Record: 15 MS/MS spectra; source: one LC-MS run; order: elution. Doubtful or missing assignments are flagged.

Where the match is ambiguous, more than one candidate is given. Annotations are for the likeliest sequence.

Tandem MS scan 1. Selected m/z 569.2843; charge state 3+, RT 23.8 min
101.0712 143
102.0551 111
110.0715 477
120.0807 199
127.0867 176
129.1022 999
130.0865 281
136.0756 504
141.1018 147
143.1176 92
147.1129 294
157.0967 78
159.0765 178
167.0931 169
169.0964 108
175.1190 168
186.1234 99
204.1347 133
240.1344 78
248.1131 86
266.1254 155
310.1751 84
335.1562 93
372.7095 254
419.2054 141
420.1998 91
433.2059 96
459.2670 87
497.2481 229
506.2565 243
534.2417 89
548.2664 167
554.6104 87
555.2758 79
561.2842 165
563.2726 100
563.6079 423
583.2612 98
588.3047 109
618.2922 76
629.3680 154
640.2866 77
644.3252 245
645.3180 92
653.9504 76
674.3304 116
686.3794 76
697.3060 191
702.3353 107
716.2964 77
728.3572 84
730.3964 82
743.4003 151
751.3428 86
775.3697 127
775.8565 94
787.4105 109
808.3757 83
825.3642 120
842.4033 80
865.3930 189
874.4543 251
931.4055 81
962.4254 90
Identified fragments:
175.1190  y1 +R
588.3047  y4 +E(+57.02)VQ
372.7095  y5 2+ +R
644.3252  y11 2+
775.3697  y13 2+ +FD
419.2054  b3 +RFD
618.2922  b5 +AQ
962.4254  b9
702.3353  b12 2+ +RE(+57.02)V
842.4033  y6-NH3
563.2726  precursor-H2O 3+
563.6079  precursor-NH3 3+
101.0712  Q immonium
120.0807  F immonium
What it could be:
* RFDAQTGADRE(+57.02)VQR, 0.60

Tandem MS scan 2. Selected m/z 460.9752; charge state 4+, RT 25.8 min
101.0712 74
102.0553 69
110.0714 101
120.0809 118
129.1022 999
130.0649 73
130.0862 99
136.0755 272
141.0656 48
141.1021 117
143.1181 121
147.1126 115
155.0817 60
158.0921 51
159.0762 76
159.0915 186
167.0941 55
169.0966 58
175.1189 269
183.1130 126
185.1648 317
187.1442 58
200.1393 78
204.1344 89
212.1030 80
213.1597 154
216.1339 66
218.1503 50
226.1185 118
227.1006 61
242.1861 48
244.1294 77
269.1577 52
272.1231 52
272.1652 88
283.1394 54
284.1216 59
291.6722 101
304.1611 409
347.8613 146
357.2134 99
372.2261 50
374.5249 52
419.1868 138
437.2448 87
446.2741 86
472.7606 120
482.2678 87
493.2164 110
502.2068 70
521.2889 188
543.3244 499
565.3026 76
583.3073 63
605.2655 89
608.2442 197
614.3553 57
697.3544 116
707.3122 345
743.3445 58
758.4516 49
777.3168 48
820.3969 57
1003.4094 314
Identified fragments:
175.1189  y1 +R
304.1611  y2 +E
419.1868  y3 +D
605.2655  y4 +W
777.3168  y5 +D(+57.02)
1003.4094  y7 +PE
502.2068  y7 2+
242.1861  b2 +IK
357.2134  b3 +D
158.0921  y1-NH3
437.2448  b4-NH3
283.1394  internal PNA
482.2678  internal PNAAK
102.0553  E immonium
159.0915  W immonium
What it could be:
* IKDPNAAKPED(+57.02)WDER, 0.70

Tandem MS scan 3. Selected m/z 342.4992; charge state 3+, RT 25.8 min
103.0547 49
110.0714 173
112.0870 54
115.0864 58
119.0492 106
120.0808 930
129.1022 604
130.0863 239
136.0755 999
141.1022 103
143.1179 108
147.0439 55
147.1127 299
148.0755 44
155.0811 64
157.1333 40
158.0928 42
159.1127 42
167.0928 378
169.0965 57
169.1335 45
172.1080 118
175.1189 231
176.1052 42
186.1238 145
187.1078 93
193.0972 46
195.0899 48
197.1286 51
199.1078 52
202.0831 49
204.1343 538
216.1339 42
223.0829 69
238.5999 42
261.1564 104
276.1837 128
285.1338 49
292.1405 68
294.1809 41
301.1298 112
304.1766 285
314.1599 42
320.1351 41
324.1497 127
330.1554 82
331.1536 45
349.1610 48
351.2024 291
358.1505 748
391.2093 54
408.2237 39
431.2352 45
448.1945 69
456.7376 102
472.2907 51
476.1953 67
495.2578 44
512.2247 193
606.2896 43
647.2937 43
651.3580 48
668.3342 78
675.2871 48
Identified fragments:
147.1127  y1 +K
204.1343  y2 +G
351.2024  y3 +F
176.1052  y3 2+
668.3342  y6 +PGY
358.1505  b2 +(+57.02)-YH
512.2247  b4 +PG
675.2871  b5 +Y
129.1022  y1-H2O
130.0863  y1-NH3
186.1238  y2-H2O
187.1078  y2-NH3
193.0972  a1
330.1554  a2
647.2937  a5
155.0811  internal PG
292.1405  internal HPG
110.0714  H immonium
120.0808  F immonium
136.0755  Y immonium
What it could be:
* (+57.02)-YHPGYFGK, 0.45
* YH(+57.02)PGYFGK, 0.30
Localization is not certain.

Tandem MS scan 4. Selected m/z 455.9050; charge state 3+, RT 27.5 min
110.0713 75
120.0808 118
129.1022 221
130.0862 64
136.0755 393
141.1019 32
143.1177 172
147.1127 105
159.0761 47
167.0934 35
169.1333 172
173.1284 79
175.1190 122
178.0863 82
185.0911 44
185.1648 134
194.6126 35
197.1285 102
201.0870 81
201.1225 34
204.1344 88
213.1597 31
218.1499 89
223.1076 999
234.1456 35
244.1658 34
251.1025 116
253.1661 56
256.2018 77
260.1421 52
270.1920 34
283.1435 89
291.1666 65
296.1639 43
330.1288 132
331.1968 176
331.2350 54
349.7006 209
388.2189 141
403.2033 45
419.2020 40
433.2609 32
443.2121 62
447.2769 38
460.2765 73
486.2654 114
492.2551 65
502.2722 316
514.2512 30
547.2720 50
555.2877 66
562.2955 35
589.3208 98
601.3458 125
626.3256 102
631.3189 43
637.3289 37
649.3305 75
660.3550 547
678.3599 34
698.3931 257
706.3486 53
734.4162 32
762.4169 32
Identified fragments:
147.1127  y1 +K
234.1456  y2 +S
331.1968  y3 +P
270.1920  b2 +IR
433.2609  b3 +Y
562.2955  b4 +E
649.3305  b5 +S
762.4169  b6 +L
129.1022  y1-H2O
130.0862  y1-NH3
253.1661  b2-NH3
631.3189  b5-H2O
734.4162  a6
136.0755  Y immonium
What it could be:
* IRYESLTD(+57.02)PSK, 0.50

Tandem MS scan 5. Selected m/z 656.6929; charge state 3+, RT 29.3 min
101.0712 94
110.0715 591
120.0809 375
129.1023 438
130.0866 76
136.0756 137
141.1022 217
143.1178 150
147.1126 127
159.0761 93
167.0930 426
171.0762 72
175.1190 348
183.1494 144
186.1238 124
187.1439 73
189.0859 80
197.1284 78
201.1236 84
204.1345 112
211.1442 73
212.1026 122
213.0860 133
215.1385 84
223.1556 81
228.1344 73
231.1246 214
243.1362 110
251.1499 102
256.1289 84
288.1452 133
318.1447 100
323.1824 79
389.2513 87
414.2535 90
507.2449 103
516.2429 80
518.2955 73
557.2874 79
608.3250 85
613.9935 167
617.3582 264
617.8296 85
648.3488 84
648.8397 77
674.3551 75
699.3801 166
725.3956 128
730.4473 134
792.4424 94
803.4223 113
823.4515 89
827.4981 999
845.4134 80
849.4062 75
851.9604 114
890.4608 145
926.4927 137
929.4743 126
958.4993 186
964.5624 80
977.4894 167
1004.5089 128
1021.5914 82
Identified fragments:
175.1190  y1 +R
389.2513  y3 +TL
518.2955  y4 +E
617.3582  y5 +V
730.4473  y6 +I
827.4981  y7 +P
414.2535  y7 2+
964.5624  y8 +H
823.4515  y14 2+
613.9935  y15 3+ +H(+57.02)
323.1824  b2 +KH(+57.02)
792.4424  b6
1004.5089  b8 +PD
186.1238  y3-H2O 2+
110.0715  H immonium
What it could be:
* KH(+57.02)LEINPDHPIVETLR, 0.60
* K(+57.02)HLEINPDHPIVETLR, 0.05
Localization is not certain.

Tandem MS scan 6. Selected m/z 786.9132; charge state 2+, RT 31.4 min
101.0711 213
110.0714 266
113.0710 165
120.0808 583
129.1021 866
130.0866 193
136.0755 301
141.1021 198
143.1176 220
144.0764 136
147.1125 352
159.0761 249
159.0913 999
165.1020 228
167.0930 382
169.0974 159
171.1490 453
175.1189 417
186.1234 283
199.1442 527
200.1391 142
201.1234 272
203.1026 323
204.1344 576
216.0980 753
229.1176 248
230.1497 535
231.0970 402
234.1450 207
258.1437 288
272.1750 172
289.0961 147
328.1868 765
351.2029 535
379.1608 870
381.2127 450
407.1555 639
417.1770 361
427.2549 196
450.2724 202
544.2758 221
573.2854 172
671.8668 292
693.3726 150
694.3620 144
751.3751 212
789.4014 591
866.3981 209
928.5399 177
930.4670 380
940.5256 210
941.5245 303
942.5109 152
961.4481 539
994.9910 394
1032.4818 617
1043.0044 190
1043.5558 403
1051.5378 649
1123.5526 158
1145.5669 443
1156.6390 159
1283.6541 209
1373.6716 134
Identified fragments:
147.1125  y1 +K
204.1344  y2 +G
351.2029  y3 +F
450.2724  y4 +V
928.5399  y8
1043.5558  y9 +D
1156.6390  y10 +L
671.8668  y11 2+ +W
231.0970  b2 +TE
417.1770  b3 +W
1123.5526  b9
129.1021  y1-H2O
130.0866  y1-NH3
186.1234  y2-H2O
203.1026  a2
110.0714  H immonium
120.0808  F immonium
159.0913  W immonium
What it could be:
* TEWLDGKH(+57.02)VVFGK, 0.60
* TEWLDGK(+57.02)HVVFGK, 0.15
Localization is not certain.

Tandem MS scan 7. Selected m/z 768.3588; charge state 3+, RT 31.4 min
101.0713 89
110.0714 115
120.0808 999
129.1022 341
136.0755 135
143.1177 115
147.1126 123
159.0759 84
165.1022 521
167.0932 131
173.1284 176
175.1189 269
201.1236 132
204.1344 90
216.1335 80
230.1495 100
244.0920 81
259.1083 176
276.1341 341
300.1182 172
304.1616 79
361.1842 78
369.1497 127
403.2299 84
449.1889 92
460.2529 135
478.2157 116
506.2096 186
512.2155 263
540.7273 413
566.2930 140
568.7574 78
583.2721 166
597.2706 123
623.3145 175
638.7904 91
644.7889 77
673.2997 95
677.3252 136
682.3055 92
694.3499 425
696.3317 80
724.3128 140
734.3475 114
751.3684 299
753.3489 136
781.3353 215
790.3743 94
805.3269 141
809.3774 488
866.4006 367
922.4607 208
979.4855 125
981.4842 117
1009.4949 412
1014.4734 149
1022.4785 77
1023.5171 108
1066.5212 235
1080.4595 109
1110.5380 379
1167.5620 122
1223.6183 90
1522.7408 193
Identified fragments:
175.1189  y1 +R
304.1616  y2 +E
403.2299  y3 +V
566.2930  y4 +Y
694.3499  y5 +Q
809.3774  y6 +D
922.4607  y7 +L
1009.4949  y8 +S
1110.5380  y9 +T
1223.6183  y10 +I
1522.7408  y13 +PSD
1014.4734  y17 2+
276.1341  b2 +FQ
781.3353  b6
540.7273  b9 2+ +PSD
597.2706  b10 2+ +I
677.3252  y5-NH3
259.1083  b2-NH3
638.7904  b11-H2O 2+
682.3055  b12-H2O 2+
173.1284  internal SL-CO
201.1236  internal SL
244.0920  internal DQ
300.1182  internal PSD
506.2096  internal SSHH(+57.02)
101.0713  Q immonium
110.0714  H immonium
120.0808  F immonium
136.0755  Y immonium
What it could be:
* FQSSHH(+57.02)PSDITSLDQYVER, 0.35
* FQSSH(+57.02)HPSDITSLDQYVER, 0.35
* FQSSHHPSD(+57.02)ITSLDQYVER, 0.05
Localization is not certain.

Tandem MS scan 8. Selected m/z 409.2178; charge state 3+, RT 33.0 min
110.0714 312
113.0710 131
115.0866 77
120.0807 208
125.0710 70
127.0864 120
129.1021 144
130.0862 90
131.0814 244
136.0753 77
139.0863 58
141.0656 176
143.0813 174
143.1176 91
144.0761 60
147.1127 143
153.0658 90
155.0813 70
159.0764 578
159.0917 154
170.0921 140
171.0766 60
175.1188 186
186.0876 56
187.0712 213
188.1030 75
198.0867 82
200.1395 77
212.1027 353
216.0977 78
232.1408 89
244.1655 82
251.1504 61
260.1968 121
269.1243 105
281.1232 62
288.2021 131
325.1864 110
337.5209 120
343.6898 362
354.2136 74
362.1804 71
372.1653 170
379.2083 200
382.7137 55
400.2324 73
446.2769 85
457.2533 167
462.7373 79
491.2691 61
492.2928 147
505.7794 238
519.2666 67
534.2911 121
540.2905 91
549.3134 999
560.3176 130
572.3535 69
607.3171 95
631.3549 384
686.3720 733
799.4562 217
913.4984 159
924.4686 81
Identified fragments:
175.1188  y1 +R
232.1408  y2 +G
379.2083  y3 +F
492.2928  y4 +L
549.3134  y5 +G
686.3720  y6 +H
343.6898  y6 2+
799.4562  y7 +L
400.2324  y7 2+
913.4984  y8 +N
457.2533  y8 2+
505.7794  y9 2+ +P
337.5209  y9 3+
534.2911  y10 2+ +G
159.0764  b1 +(+57.02)-T
216.0977  b2 +G
362.1804  y3-NH3
198.0867  b2-H2O
131.0814  a1
188.1030  a2
127.0864  internal GP-CO
155.0813  internal GP
212.1027  internal PN
251.1504  internal LH
269.1243  internal GPN
325.1864  internal PNL
519.2666  internal PNLHG
110.0714  H immonium
120.0807  F immonium
What it could be:
* (+57.02)-TGPNLHGLFGR, 0.85
Molecular formula: C54H84N18O15

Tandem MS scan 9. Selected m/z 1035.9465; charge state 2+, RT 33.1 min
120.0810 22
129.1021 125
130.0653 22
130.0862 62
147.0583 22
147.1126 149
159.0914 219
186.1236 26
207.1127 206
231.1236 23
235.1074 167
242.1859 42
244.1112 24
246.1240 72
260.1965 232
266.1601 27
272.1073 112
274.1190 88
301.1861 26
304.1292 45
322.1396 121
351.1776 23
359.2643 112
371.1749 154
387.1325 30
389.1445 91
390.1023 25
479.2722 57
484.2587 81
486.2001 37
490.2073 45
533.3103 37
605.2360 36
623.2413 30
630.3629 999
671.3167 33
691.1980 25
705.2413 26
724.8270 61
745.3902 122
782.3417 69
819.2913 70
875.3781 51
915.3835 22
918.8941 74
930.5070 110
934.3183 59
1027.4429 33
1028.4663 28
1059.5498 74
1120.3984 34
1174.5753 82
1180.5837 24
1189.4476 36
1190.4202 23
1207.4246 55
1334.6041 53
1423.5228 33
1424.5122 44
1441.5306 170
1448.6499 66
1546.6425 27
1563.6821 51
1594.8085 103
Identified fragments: no ion series assigned
What it could be: no reliable match

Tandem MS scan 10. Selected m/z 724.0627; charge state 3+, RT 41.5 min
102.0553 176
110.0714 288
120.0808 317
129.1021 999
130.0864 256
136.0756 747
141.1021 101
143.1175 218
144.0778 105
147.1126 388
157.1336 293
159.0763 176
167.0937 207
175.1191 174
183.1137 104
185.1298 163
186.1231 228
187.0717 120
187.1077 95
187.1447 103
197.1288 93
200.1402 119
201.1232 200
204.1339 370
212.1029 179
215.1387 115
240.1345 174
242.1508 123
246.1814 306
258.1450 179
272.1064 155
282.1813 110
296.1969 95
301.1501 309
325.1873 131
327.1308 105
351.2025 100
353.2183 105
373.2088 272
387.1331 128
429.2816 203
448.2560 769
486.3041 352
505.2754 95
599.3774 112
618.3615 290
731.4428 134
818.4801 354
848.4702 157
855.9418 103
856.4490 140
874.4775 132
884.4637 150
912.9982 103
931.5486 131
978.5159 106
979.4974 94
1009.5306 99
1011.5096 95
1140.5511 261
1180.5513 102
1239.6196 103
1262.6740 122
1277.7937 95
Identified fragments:
147.1126  y1 +K
204.1339  y2 +G
351.2025  y3 +F
448.2560  y4 +P
618.3615  y6 +GL
731.4428  y7 +L
818.4801  y8 +S
186.1231  b1 +(+57.02)-K
1011.5096  b9
1140.5511  b10 +E
1239.6196  b11 +V
129.1021  y1-H2O
130.0864  y1-NH3
187.1077  y2-NH3
282.1813  b2-NH3
141.1021  b2-H2O 2+
240.1345  internal SLG-H2O
258.1450  internal SLG
325.1873  internal LPN
327.1308  internal PND
102.0553  E immonium
120.0808  F immonium
What it could be:
* (+57.02)-KLPNDVTEGEVISLGLPFGK, 0.40
* KLPNDVTE(+57.02)GEVISLGLPFGK, 0.10
* KLPND(+57.02)VTEGEVISLGLPFGK, 0.10
* K(+57.02)LPNDVTEGEVISLGLPFGK, 0.05
Localization is not certain.

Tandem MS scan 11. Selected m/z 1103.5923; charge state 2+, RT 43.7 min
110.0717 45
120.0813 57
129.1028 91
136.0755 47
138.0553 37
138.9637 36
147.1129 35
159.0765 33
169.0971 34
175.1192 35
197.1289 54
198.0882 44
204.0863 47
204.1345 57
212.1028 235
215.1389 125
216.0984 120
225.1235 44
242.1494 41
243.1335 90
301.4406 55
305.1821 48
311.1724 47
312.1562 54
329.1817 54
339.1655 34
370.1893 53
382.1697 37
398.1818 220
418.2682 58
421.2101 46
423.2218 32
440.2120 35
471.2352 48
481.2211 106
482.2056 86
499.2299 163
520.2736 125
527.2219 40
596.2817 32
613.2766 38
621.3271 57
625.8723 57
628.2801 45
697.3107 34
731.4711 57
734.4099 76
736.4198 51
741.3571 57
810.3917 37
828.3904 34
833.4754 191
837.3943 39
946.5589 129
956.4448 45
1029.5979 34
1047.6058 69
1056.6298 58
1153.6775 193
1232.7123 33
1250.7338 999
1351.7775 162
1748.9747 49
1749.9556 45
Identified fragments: no ion series assigned
What it could be: no confident match

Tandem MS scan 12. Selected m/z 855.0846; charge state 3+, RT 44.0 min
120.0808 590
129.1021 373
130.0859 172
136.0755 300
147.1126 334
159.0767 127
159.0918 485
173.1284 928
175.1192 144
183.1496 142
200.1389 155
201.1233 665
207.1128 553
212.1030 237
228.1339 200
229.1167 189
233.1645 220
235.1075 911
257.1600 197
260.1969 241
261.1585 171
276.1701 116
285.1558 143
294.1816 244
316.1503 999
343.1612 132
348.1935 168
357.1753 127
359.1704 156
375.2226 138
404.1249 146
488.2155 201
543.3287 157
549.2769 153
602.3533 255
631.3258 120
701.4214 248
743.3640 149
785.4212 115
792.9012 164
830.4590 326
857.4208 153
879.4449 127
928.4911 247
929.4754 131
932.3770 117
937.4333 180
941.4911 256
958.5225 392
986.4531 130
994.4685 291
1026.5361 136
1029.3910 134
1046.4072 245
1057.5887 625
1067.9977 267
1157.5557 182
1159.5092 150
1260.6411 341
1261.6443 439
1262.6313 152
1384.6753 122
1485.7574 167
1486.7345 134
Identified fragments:
147.1126  y1 +K
260.1969  y2 +L
375.2226  y3 +D
602.3533  y5 +NL
701.4214  y6 +V
830.4590  y7 +E
958.5225  y8 +Q
1057.5887  y9 +V
929.4754  y16 2+
235.1075  b2 +AY
348.1935  b3 +I
129.1021  y1-H2O
130.0859  y1-NH3
941.4911  y8-NH3
994.4685  y17-NH3 2+
207.1128  a2
343.1612  internal EVN
357.1753  internal VQE
359.1704  internal PNF
488.2155  internal PNFE
120.0808  F immonium
136.0755  Y immonium
What it could be:
* AYIPNFESENNNIVQEVNLDLK, 0.90
Molecular formula: C113H175N29O39
From protein: Low-density lipoprotein receptor-related protein 2 (LRP2, F6ZGI6)
Location: 4124-4145

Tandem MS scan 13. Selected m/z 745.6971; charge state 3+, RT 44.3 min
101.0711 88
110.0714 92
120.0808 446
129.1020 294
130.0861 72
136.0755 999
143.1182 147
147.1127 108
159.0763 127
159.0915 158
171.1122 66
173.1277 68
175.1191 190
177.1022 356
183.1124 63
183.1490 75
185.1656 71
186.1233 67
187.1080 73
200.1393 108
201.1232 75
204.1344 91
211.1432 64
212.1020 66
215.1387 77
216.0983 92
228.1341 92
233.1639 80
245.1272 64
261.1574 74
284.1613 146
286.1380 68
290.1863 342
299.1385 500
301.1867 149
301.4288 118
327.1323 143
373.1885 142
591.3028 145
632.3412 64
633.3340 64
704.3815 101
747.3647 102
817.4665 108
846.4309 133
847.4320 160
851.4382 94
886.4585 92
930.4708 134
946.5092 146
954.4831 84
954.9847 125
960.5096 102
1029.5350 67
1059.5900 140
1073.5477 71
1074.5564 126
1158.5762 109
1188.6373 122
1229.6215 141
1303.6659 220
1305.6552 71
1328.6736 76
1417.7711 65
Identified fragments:
175.1191  y1 +R
591.3028  y4 +C(+57.02)QK
704.3815  y5 +L
817.4665  y6 +L
946.5092  y7 +E
1059.5900  y8 +L
1188.6373  y9 +E
1303.6659  y10 +D
954.4831  y16 2+
327.1323  b2 +YY
299.1385  a2
216.0983  internal GGT
101.0711  Q immonium
120.0808  F immonium
136.0755  Y immonium
954.9847  y16 2+ 13C
What it could be:
* YYGGTEFIDELELLC(+57.02)QKR selected as M+1, 0.99
Molecular formula: C100H152N24O32S
From protein: Serine hydroxymethyltransferase (SHMT1, A0A9L0TGS9)
Location: 128-145

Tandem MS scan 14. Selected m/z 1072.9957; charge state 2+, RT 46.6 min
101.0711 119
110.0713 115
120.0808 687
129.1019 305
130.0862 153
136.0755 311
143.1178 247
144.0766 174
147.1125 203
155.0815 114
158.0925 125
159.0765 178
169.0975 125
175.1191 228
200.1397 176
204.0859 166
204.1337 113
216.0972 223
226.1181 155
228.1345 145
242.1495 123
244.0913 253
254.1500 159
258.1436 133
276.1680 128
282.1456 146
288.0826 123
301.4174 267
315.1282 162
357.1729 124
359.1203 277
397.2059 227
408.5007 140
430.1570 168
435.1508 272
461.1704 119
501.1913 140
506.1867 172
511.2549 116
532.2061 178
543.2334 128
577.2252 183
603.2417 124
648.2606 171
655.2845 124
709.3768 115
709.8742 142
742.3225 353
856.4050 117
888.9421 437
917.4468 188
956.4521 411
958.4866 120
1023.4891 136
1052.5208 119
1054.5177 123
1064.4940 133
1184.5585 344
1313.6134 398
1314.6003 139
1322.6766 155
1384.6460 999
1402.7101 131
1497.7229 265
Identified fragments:
147.1125  y1 +K
397.2059  y3 +SY
655.2845  y5 +EE
742.3225  y6 +S
956.4521  y8 +TL
1184.5585  y10 +LD
1313.6134  y11 +E
1384.6460  y12 +A
1497.7229  y13 +I
577.2252  b5
648.2606  b6 +A
129.1019  y1-H2O
130.0862  y1-NH3
1064.4940  precursor-NH3 2+
359.1203  internal D(+57.02)DA
435.1508  internal FD(+57.02)D
506.1867  internal AFD(+57.02)D
120.0808  F immonium
136.0755  Y immonium
What it could be:
* AAFD(+57.02)DAIAELDTLSEESYK, 0.30
* AAFDD(+57.02)AIAELDTLSEESYK, 0.25
* (+57.02)-AAFDDAIAELDTLSEESYK, 0.15
Localization is not certain.

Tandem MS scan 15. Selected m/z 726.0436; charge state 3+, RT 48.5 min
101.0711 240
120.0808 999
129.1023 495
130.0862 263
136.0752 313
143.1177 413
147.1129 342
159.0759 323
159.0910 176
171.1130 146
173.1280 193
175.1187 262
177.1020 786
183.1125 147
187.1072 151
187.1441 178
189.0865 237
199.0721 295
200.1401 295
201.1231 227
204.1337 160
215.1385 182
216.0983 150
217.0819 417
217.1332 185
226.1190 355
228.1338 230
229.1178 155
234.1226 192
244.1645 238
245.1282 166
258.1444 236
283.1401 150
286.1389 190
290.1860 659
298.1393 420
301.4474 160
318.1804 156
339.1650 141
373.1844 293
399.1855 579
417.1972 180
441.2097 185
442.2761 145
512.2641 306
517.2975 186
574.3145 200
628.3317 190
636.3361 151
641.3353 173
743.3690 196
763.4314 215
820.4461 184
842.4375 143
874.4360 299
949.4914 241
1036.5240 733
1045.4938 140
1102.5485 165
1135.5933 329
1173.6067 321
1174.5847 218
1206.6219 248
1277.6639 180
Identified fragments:
147.1129  y1 +K
574.3145  y4 +E(+57.02)QL
820.4461  y6 +FV
949.4914  y7 +E
1036.5240  y8 +S
1135.5933  y9 +V
1206.6219  y10 +A
1277.6639  y11 +A
217.0819  b2 +DT
417.1972  b4 +VT
129.1023  y1-H2O
130.0862  y1-NH3
743.3690  y13-NH3 2+
199.0721  b2-H2O
298.1393  b3-H2O
399.1855  b4-H2O
512.2641  b5-H2O
189.0865  a2
258.1444  internal ISG
283.1401  internal GPQ
101.0711  Q immonium
120.0808  F immonium
What it could be:
* DTVTISGPQAAVSEFVE(+57.02)QLK, 0.40
* DTVTISGPQAAVSE(+57.02)FVEQLK, 0.35
Localization is not certain.

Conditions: The material is from Equus caballus. Conditions of this sample: material: embryo (conceptus). Digestion protease: trypsin. Peptides were fragmented with HCD and the spectra were recorded on Q Exactive HF.